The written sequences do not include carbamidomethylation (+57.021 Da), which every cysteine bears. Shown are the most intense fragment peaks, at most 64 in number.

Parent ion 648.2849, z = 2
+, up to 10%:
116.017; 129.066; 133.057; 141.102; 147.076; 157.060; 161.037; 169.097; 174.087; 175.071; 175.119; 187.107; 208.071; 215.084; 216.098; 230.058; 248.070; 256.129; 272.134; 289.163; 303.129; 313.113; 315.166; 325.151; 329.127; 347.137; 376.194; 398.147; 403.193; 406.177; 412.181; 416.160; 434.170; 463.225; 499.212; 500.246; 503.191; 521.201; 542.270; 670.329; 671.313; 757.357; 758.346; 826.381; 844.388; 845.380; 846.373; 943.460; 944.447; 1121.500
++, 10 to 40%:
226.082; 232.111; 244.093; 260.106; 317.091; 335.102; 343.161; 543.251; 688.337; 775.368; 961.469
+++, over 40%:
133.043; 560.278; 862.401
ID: SSCVSSQPSSNR
Conf.: confident, 99%
PTMs: only the fixed ones | Calculated mass: 1294.5572 Da | Mass error: -1.5 ppm | Bonds covered: 10 of 11 | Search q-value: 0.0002 | Source protein: Calcium/calmodulin-dependent protein kinase kinase 2 (CAMKK2, Q96RR4) | Residues: 2-13 | Precursor neutral mass: 1294.555 Da
Ions assigned: imm(C(cam)) at 133.043, a2 at 147.076, b2-H2O at 157.060, int. VS-H2O at 169.097, b2 at 175.071, y1 at 175.119, int. VS at 187.107, int. SQ at 216.098, int. SC-H2O at 230.058, int. CV-CO at 232.111, int. SC at 248.070, int. CV at 260.106, y2-NH3 at 272.134, y2 at 289.163, int. SSQ at 303.129, b3-H2O at 317.091, int. SCV-H2O at 329.127, b3 at 335.102, int. SCV at 347.137, y3 at 376.194, a4 at 406.177, b4-H2O at 416.160, b4 at 434.170, y4 at 463.225, b5-H2O at 503.191, b5 at 521.201, y5-H2O at 542.270, y5-NH3 at 543.251, y5 at 560.278, y6-H2O at 670.329, y6-NH3 at 671.313, y6 at 688.337, y7-H2O at 757.357, y7-NH3 at 758.346, y7 at 775.368, y8-H2O at 844.388, y8-NH3 at 845.380, y8 at 862.401, y9-H2O at 943.460, y9-NH3 at 944.447, y9 at 961.469, y10 at 1121.500

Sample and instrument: The sample under study is from Homo sapiens. The sample: strain: HEK293T; material: cells; genotype: overexpression of Flag-CaMKK2; treatment: pull-down with bait Flag-CaMKK2; extract: anti-Flag immunoprecipitate. Digestion: trypsin. Tandem mass spectra were obtained on Q Exactive by means of HCD fragmentation.